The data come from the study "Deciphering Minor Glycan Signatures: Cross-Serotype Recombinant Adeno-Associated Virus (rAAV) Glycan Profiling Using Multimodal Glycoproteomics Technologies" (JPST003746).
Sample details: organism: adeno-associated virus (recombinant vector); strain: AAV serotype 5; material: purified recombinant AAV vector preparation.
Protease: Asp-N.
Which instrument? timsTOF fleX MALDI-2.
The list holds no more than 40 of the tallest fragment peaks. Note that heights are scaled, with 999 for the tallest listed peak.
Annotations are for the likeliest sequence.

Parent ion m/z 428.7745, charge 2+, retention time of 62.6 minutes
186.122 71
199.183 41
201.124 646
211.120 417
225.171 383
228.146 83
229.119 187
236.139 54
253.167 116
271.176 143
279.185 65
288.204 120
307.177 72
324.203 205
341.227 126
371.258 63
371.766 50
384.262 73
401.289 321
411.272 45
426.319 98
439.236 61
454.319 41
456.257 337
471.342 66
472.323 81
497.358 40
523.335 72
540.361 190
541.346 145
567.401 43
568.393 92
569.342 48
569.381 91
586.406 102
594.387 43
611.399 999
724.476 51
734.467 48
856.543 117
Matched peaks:
201.124,a2
228.146,internal-AR
229.119,b2
271.176,y2-17
288.204,y2
371.258,y6(2+)
384.262,y3-17
401.289,y3
439.236,b4-17
456.257,b4
540.361,y4-17
541.346,a5
569.342,b5
611.399,y5-17
856.543,parent
Sequences that fit: {"DLARLLR": "99%"}
Chemical formula: C37H69N13O10
Mass error: +6.3 ppm
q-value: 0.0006